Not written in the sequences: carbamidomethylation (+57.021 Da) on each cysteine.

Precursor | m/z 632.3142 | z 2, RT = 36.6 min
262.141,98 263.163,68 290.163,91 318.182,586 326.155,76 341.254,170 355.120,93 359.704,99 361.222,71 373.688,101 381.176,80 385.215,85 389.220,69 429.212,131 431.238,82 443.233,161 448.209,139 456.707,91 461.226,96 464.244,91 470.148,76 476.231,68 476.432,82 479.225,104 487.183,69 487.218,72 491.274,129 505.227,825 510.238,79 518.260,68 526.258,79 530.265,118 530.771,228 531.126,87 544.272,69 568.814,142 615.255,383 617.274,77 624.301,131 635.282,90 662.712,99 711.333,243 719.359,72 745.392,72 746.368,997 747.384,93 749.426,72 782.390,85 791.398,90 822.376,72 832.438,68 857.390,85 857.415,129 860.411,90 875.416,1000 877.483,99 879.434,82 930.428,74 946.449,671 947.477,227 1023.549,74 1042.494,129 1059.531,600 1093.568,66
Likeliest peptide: GFLAELQGDADK
Estimated probability: 0.99
PTMs: none; Share of listed intensity explained: 54%; Bonds covered: 7 of 11; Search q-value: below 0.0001; Measured neutral mass: 1262.614 Da; Residues the ladder does not order: G1-F2, L6-Q7, D9-A10, D11-K12
Fragment assignments: 875.416 y8, 746.368 y7, 505.227 y5, 946.449 y9, 1059.531 y10, 318.182 b3, 448.209 y4, 429.212 y8-H2O²⁺, 1042.494 y10-NH3, 530.265 y10²⁺, 373.688 y7²⁺, 262.141 y2, 857.390 y8-H2O, 487.218 y5-H2O, 361.222 a4, 389.220 b4, 518.260 b5

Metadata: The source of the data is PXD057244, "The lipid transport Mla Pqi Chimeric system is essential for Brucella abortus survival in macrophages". Sampled organism(s): Brucella abortus. The protein sample was treated with trypsin for digestion. Source instrument: timsTOF Pro.